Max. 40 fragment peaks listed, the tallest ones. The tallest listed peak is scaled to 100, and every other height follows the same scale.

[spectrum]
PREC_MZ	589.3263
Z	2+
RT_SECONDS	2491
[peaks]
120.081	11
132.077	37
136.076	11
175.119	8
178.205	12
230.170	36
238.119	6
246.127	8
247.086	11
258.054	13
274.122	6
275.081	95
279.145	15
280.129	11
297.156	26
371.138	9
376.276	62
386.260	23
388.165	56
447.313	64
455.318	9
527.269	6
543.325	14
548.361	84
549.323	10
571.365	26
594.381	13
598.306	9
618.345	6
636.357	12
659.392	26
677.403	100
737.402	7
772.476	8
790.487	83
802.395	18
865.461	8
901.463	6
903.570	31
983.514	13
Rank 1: NC[Carbamidomethyl]LLETAK[TMT6plex]
Reliability: 0.99
Modifications: carbamidomethylation on C2 and a TMT 6/10/11-plex tag on K8 | Precursor neutral mass: 1176.638 Da | Order taken from the database: N1-C2
Fragment matches: 677.403: y4; 275.081: b2; 548.361: y3; 790.487: y5; 447.313: y2; 376.276: y1; 388.165: b3; 230.170: cleaved tag; 903.570: y6; 659.392: y4-H2O; 258.054: b2-NH3; 247.086: a2; 371.138: b3-NH3; 246.127: internal C[Carbamidomethyl]L-CO; 772.476: y5-H2O; 274.122: internal C[Carbamidomethyl]L

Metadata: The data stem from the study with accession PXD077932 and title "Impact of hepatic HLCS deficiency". Derived from Mus musculus. Conditions of this sample: run type: fraction series; material: liver; genotype: Hlcs floxed; time: 24 h fasted; tmt mix: eGFP-injected control and iCre-injected Hlcs liver knockout; fraction: 20. Protease used: trypsin. Acquired on Orbitrap Fusion Lumos with HCD.